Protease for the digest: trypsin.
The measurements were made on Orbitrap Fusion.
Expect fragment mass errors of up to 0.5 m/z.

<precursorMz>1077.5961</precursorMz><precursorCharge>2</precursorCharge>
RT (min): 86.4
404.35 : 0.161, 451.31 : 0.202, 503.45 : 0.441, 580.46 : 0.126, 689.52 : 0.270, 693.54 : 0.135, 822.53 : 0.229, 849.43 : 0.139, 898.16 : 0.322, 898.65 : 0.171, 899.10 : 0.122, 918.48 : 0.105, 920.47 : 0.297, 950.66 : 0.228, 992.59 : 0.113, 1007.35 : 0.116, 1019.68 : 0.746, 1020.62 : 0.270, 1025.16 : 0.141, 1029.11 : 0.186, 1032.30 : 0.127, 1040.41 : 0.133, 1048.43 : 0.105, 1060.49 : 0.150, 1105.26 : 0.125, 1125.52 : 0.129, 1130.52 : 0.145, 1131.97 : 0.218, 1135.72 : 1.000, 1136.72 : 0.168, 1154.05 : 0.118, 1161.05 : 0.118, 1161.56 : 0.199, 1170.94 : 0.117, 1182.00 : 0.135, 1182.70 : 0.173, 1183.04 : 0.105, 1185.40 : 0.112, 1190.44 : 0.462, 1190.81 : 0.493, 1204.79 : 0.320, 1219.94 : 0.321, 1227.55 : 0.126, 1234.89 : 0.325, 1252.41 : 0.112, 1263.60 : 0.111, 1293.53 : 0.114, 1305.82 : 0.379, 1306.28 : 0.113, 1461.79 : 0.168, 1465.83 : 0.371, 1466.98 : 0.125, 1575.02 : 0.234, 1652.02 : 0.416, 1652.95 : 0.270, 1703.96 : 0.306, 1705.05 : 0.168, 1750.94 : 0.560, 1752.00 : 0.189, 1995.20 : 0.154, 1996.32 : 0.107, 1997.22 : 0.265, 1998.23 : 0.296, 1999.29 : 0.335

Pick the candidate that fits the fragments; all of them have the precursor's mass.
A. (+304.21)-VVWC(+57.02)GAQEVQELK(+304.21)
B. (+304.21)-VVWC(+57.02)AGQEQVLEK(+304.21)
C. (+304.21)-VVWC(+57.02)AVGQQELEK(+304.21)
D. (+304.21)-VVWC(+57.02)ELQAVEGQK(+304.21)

Choose C, (+304.21)-VVWC(+57.02)AVGQQELEK(+304.21).

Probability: 0.99
Fragment annotation: 404.35 -> b(1) | 451.31 -> y(1) | 503.45 -> b(2) | 580.46 -> y(2) | 689.52 -> b(3) | 693.54 -> y(3) | 822.53 -> y(4) | 849.43 -> b(4) | 920.47 -> b(5) | 950.66 -> y(5) | 1019.68 -> b(6) | 1020.62 -> b(6)+i | 1135.72 -> y(7) | 1136.72 -> y(7)+i | 1204.79 -> b(8) | 1234.89 -> y(8) | 1305.82 -> y(9) | 1461.79 -> b(10) | 1465.83 -> y(10) | 1466.98 -> y(10)+i | 1575.02 -> b(11) | 1652.02 -> y(11) | 1652.95 -> y(11)+i | 1703.96 -> b(12) | 1705.05 -> b(12)+i | 1750.94 -> y(12) | 1752.00 -> y(12)+i